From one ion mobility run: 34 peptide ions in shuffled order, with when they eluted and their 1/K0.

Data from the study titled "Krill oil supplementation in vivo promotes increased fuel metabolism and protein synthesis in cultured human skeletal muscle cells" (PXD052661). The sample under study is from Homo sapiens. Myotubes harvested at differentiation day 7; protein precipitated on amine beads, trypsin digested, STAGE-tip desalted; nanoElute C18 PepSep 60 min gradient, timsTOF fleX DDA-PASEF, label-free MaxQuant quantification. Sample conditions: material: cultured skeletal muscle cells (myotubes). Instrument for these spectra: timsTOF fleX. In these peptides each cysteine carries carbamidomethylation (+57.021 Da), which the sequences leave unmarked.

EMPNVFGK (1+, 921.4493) RT 23.2 min; 1/K0 = 1.269
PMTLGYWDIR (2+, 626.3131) RT 37.6 min; 1/K0 = 0.872
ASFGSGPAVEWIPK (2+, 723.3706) RT 35.3 min; 1/K0 = 0.906
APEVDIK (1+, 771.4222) RT 12.5 min; 1/K0 = 1.146
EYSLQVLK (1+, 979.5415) RT 24.8 min; 1/K0 = 1.274
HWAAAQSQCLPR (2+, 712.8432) RT 13.4 min; 1/K0 = 0.906
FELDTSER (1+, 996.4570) RT 17.2 min; 1/K0 = 1.274
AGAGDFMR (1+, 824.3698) RT 13.9 min; 1/K0 = 1.196
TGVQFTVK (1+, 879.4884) RT 17.3 min; 1/K0 = 1.249
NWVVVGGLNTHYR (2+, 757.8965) RT 26.7 min; 1/K0 = 0.985
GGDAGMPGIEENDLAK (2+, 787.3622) RT 23.7 min; 1/K0 = 0.947
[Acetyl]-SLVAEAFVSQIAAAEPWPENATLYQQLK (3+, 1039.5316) RT 65.4 min; 1/K0 = 1.054
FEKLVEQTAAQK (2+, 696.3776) RT 20.2 min; 1/K0 = 0.916
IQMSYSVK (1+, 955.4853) RT 16.7 min; 1/K0 = 1.274
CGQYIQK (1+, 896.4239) RT 7.5 min; 1/K0 = 1.262
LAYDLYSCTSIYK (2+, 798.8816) RT 31.3 min; 1/K0 = 0.962
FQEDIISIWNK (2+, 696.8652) RT 39.8 min; 1/K0 = 0.898
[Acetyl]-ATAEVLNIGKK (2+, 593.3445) RT 26.1 min; 1/K0 = 0.880
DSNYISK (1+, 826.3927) RT 8.6 min; 1/K0 = 1.200
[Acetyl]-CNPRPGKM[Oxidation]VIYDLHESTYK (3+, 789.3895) RT 26.6 min; 1/K0 = 0.889
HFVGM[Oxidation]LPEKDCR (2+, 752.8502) RT 11.0 min; 1/K0 = 0.933
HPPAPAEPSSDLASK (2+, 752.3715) RT 11.4 min; 1/K0 = 0.917
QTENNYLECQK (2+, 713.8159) RT 11.2 min; 1/K0 = 0.893
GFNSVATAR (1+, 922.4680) RT 11.2 min; 1/K0 = 1.269
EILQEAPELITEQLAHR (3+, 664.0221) RT 41.9 min; 1/K0 = 0.858
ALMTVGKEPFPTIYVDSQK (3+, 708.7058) RT 35.7 min; 1/K0 = 0.909
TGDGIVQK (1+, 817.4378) RT 7.9 min; 1/K0 = 1.198
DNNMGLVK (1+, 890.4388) RT 14.3 min; 1/K0 = 1.255
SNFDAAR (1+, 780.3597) RT 7.7 min; 1/K0 = 1.153
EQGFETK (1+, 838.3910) RT 7.5 min; 1/K0 = 1.198
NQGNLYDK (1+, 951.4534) RT 7.7 min; 1/K0 = 1.272
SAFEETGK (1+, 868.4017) RT 8.0 min; 1/K0 = 1.230
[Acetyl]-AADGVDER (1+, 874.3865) RT 10.5 min; 1/K0 = 1.224
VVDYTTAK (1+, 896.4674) RT 9.0 min; 1/K0 = 1.263